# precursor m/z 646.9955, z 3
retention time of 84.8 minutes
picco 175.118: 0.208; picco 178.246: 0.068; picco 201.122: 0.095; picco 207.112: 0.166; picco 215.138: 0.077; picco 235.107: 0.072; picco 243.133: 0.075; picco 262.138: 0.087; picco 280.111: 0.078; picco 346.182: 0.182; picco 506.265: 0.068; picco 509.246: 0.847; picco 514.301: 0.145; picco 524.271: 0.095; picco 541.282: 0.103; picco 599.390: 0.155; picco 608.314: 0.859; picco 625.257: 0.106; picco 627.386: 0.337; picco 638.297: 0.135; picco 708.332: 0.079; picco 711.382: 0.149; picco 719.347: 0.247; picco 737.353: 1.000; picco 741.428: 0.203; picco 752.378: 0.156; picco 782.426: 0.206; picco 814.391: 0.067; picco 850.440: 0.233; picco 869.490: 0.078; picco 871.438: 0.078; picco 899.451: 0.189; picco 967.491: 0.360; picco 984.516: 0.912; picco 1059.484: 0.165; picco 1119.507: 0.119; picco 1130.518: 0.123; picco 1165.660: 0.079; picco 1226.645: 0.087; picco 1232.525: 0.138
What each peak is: 175.118 [y1]; 346.182 [y3]; 509.246 [y4]; 608.314 [y5]; 737.353 [y6]; 850.440 [y7]; 719.347 [y6-18]; 215.138 [internal LE-28]; 243.133 [internal LE]
Rank 1: (+57.02)-LGIMFINQDLEVYNGR - 20%; or LGIM(+57.02)FINQDLEVYNGR - 10%; or none of these - 70%
Observed mass: 1937.965 Da

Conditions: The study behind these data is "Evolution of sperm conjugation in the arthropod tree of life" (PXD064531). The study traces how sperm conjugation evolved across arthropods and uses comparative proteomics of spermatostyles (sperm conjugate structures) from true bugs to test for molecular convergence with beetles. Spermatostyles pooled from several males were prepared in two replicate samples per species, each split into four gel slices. The sample: organism: Cuerna striata; material: spermatostyles (pooled from several males); extract: SDS-PAGE gel slice, in-gel tryptic digest; fraction: gel slice 2. Proteins were subjected to digestion with trypsin. Acquired on Orbitrap Fusion Lumos.